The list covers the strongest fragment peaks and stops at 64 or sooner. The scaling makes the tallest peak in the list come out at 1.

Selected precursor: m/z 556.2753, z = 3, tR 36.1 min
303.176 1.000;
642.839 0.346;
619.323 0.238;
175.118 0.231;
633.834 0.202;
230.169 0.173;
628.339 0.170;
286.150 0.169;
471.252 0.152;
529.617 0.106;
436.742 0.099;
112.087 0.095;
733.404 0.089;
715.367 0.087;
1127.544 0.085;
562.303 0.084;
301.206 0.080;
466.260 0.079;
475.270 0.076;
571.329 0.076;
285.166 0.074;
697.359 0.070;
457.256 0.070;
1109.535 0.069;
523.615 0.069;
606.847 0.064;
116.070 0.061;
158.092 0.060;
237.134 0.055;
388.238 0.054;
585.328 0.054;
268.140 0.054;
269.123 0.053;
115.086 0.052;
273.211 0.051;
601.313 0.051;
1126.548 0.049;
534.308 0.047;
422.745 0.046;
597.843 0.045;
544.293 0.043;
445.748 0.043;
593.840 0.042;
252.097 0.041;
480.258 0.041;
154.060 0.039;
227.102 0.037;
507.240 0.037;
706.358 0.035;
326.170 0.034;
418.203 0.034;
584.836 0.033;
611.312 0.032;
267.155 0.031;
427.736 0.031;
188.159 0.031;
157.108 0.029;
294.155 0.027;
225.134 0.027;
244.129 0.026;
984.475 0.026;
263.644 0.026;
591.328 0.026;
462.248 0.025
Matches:
1. (tmt)-ASSSGPRS(ph)PLDQR: 99%
Mods: a TMT 6/10/11-plex tag on the N-terminus and phosphorylation on S8 | Molecular formula: C62[13C]4H113N21[15N]O26P | Cleavages seen: 10 of 12 | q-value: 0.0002 | Source protein: Chromodomain-helicase-DNA-binding protein 1 (CHD1, O14646) | Organism: Homo sapiens | Stretches of unproven order: P6-R7, P9-L10
What each peak is: immonium R-NH3 at 112.09, y1-H2O at 157.11, y1-NH3 at 158.09, y1 at 175.12, whole tag at 230.17, a1 at 273.21, y2-H2O at 285.17, y2-NH3 at 286.15, b1 at 301.21, y2 at 303.18, int PLD at 326.17, b2 at 388.24, y3 at 418.20, b7-H2O²⁺ at 427.74, b7²⁺ at 436.74, b3-H2O at 457.26, b8-H3PO4²⁺ at 471.25, b3 at 475.27, precursor-H3PO4³⁺ at 523.62, a4 at 534.31, b4-H2O at 544.29, b4 at 562.30, a5 at 591.33, b5-H2O at 601.31, y5-NH3 at 611.31, b5 at 619.32, y5 at 628.34, b11-H3PO4²⁺ at 633.83, y6-H3PO4 at 697.36

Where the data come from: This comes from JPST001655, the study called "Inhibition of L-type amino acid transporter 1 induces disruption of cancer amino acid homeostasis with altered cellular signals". The biological material was derived from Homo sapiens. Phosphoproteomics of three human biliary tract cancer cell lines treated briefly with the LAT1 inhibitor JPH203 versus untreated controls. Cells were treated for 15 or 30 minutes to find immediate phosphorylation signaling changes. The proteins underwent trypsin digestion. The data come from Q Exactive.